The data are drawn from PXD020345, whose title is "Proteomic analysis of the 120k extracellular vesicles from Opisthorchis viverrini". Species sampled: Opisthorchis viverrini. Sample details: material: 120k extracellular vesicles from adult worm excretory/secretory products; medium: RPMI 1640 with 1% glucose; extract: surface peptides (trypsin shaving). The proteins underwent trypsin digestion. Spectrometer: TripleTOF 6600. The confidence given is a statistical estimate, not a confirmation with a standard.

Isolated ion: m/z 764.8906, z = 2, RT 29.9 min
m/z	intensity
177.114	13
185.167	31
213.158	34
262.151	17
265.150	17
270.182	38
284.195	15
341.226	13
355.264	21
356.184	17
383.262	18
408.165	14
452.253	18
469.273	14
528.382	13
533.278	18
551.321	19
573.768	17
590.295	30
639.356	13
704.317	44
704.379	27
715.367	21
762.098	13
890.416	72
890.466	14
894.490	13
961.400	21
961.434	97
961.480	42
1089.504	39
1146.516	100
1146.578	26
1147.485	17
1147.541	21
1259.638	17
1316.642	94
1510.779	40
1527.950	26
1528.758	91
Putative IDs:
1. VLGLGQAWNGGDVSR, probability 99%
Formula: C66H105N21O21
Calculated mass: 1527.7794 Da
Bond coverage: 10 of 14
Ion assignments:
mz,ion
262.151,y2
533.278,y5
590.295,y6
890.416,y8
961.434,y9
1089.504,y10
1146.516,y11
573.768,y11++
1316.642,y13
715.367,y14++
213.158,b2
270.182,b3
383.262,b4
551.321,b6-NH3
185.167,a2
284.195,LGL internal